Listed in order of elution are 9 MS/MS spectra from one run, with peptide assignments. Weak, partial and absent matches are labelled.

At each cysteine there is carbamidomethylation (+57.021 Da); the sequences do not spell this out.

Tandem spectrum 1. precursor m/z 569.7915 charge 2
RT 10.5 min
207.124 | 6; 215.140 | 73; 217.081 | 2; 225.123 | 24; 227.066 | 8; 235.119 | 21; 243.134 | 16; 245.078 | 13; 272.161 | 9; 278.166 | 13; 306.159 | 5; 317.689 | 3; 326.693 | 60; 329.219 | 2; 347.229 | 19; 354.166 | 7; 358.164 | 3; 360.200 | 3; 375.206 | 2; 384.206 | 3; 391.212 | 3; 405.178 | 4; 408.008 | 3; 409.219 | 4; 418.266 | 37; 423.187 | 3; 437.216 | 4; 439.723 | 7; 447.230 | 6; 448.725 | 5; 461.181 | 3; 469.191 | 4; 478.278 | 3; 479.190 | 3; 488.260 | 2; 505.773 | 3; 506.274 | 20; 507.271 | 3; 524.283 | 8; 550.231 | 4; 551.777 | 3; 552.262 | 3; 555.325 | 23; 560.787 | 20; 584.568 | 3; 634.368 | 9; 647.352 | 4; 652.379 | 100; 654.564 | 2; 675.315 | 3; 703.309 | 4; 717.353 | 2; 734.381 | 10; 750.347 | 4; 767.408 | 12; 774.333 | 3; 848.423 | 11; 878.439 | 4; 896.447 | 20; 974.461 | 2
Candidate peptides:
1. ELEDPHAK[Lactyl]K [fairly confident]
Modified residues: lactylation on K8 | Elemental formula: C49H79N13O18 | Calculated monoisotopic mass: 1137.5666 Da | Source protein: Pre-mRNA-splicing factor ATP-dependent RNA helicase DHX16 (DHX16, O60231) | Protein positions: 1020-1028 | Taxon: Homo sapiens
Fragment matches: 347.23 y2 | 418.27 y3 | 555.33 y4 | 278.17 y4++ | 652.38 y5 | 326.69 y5++ | 767.41 y6 | 384.21 y6++ | 896.45 y7 | 448.73 y7++ | 243.13 b2 | 329.22 y2-H2O | 878.44 y7-H2O | 439.72 y7-H2O++ | 225.12 b2-H2O | 354.17 b3-H2O | 469.19 b4-H2O | 703.31 b6-H2O | 974.46 b8-H2O | 215.14 a2 | 560.79 p-H2O++ | 207.12 internal PH-CO | 217.08 internal ED-CO | 227.07 internal ED-H2O | 235.12 internal PH | 245.08 internal ED | 272.16 internal AK[Lactyl] | 306.16 internal PHA | 358.16 internal LED | 409.22 internal HAK[Lactyl] | 479.19 internal EDPH | 506.27 internal PHAK[Lactyl]

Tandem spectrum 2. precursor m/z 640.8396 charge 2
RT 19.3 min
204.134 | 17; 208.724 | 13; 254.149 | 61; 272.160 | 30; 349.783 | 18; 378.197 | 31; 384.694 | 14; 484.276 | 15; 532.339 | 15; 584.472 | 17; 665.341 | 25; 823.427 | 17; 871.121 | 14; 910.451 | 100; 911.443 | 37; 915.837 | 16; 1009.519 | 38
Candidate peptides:
1. ASLVSSASK[Lactyl]SSGK [leaning]
Fragment matches: 204.13 y2 | 378.20 y4 | 665.34 y6 | 823.43 y8 | 910.45 y9 | 1009.52 y10 | 272.16 b3 | 254.15 b3-H2O

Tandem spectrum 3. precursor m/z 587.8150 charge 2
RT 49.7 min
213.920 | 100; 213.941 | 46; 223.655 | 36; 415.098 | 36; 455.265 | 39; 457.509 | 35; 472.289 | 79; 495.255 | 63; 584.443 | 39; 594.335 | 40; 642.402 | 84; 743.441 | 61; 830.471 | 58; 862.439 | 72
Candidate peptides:
1. GTWSTGLPK[Lactyl]R [tentative]
Fragment matches: 472.29 y3 | 642.40 y5 | 743.44 y6 | 830.47 y7 | 455.27 y3-NH3

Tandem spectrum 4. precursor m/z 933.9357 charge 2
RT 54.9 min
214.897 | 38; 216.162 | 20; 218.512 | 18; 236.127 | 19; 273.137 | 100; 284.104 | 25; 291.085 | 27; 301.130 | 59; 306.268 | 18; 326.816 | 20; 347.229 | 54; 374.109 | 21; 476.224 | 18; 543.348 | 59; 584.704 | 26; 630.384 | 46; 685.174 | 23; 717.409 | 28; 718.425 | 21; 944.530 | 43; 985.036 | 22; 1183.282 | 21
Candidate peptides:
1. NWTEDM[Oxidation]EGGISSPVK[Lactyl]K isolated at M+1 [doubtful]
Fragment matches: 347.23 y2 | 543.35 y4 | 630.38 y5 | 717.41 y6 | 944.53 y9 | 301.13 b2 | 284.10 b2-NH3 | 273.14 a2

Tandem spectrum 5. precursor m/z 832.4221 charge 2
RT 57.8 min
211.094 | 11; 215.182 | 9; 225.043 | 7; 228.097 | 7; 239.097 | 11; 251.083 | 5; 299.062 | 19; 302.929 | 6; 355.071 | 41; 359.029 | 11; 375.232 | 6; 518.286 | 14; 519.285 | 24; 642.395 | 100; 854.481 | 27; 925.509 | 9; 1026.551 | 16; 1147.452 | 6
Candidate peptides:
1. ASSTGSFTAPDPGLK[Lactyl]R [tentative]
Fragment matches: 375.23 y2 | 642.40 y5 | 854.48 y7 | 925.51 y8 | 1026.55 y9 | 228.10 b3-H2O

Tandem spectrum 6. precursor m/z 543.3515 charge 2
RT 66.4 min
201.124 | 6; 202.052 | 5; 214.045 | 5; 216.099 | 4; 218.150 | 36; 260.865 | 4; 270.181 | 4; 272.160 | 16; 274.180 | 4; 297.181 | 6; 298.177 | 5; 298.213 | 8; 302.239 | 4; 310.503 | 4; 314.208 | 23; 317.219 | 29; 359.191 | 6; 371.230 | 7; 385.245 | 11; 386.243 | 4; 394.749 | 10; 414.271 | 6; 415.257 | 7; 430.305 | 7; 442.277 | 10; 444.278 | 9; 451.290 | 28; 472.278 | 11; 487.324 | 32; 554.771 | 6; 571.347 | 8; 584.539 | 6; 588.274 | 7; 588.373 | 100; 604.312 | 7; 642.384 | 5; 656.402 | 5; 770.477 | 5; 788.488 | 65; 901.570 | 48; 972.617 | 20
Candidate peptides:
1. LALK[Lactyl]TGIVAK [leaning]
Fragment matches: 218.15 y2 | 317.22 y3 | 430.31 y4 | 487.32 y5 | 588.37 y6 | 788.49 y7 | 394.75 y7++ | 901.57 y8 | 451.29 y8++ | 972.62 y9 | 298.21 b3 | 656.40 b6 | 385.25 b7++ | 201.12 y2-NH3 | 571.35 y6-NH3 | 770.48 y7-H2O | 270.18 internal GIV | 272.16 internal TGI | 314.21 internal LK[Lactyl] | 359.19 internal K[Lactyl]TG | 371.23 internal TGIV | 415.26 internal LK[Lactyl]T | 472.28 internal LK[Lactyl]TG

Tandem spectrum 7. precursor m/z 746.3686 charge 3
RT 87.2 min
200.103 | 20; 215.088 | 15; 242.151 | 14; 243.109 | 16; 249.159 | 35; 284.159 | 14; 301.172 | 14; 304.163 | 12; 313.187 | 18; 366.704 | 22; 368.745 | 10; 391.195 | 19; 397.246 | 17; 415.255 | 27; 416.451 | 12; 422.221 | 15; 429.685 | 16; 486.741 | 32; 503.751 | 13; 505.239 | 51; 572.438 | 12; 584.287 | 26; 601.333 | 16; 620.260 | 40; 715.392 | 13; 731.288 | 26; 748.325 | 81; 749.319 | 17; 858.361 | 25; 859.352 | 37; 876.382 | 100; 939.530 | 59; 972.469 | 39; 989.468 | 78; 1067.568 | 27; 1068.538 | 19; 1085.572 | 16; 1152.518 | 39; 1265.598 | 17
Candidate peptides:
1. K[Lactyl]TLWNQELYIQQDNSER [leaning]
Fragment matches: 304.16 y2 | 391.20 y3 | 505.24 y4 | 620.26 y5 | 748.33 y6 | 876.38 y7 | 989.47 y8 | 1152.52 y9 | 1265.60 y10 | 415.26 b3 | 601.33 b4 | 301.17 b4++ | 715.39 b5 | 422.22 b6++ | 972.47 b7 | 486.74 b7++ | 1085.57 b8 | 731.29 y6-NH3 | 858.36 y7-H2O | 859.35 y7-NH3 | 429.69 y7-H2O++ | 284.16 b2-H2O | 397.25 b3-H2O | 1067.57 b8-H2O | 1068.54 b8-NH3 | 242.15 internal IQ | 243.11 internal NQ

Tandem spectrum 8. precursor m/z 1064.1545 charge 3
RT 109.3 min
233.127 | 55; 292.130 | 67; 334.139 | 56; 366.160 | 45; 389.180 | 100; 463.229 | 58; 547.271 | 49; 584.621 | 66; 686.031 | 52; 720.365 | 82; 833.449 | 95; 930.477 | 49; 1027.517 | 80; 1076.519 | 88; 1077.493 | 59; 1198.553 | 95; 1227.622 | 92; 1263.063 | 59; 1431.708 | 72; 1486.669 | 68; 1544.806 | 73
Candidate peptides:
1. MSFGEIEEDAYQ[Deamidated]EDLGFSLGHLGK[Lactyl]SGSGR isolated at M+1 [tentative]
Fragment matches: 463.23 y5 | 720.37 y7 | 833.45 y8 | 1027.52 y10 | 1227.62 y12 | 1431.71 y14 | 1544.81 y15 | 1076.52 y20++ | 1198.55 y22++ | 1263.06 y23++ | 292.13 internal SFG | 334.14 internal FGE

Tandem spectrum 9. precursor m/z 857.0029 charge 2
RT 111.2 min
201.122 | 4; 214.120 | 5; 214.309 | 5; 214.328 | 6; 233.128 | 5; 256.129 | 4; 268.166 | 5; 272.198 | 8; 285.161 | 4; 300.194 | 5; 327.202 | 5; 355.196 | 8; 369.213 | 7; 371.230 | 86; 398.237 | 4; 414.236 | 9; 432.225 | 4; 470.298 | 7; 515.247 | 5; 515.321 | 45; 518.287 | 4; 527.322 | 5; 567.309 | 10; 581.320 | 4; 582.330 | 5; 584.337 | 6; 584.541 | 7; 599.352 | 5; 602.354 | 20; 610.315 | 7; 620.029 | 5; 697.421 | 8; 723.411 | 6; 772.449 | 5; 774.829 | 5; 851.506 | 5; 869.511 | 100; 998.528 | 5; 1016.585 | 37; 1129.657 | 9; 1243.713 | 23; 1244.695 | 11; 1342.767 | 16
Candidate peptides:
1. GLK[Lactyl]VNLFPGLSPSALK [leaning]
Fragment matches: 515.32 y5 | 602.35 y6 | 772.45 y8 | 869.51 y9 | 1016.59 y10 | 1129.66 y11 | 1243.71 y12 | 1342.77 y13 | 371.23 b3 | 470.30 b4 | 584.34 b5 | 697.42 b6 | 851.51 y9-H2O | 567.31 b5-NH3 | 201.12 internal LS | 214.12 internal VN | 256.13 internal PSA | 268.17 internal PGL | 272.20 internal K[Lactyl]V-CO | 300.19 internal K[Lactyl]V | 327.20 internal VNL | 355.20 internal PGLS | 369.21 internal PSAL | 414.24 internal K[Lactyl]VN | 527.32 internal LK[Lactyl]VN

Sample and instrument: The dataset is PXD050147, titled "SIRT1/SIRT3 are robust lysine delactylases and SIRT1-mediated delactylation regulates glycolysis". Sample origin: Homo sapiens. Recorded for this sample: strain: HepG2; material: cells; health: hepatoblastoma; genotype: SIRT1 knockout; extract: lysine lactylation peptide enrichment (pan anti-Kla). The protein sample was treated with trypsin for digestion. Fragmentation: HCD; instrument: Q Exactive HF.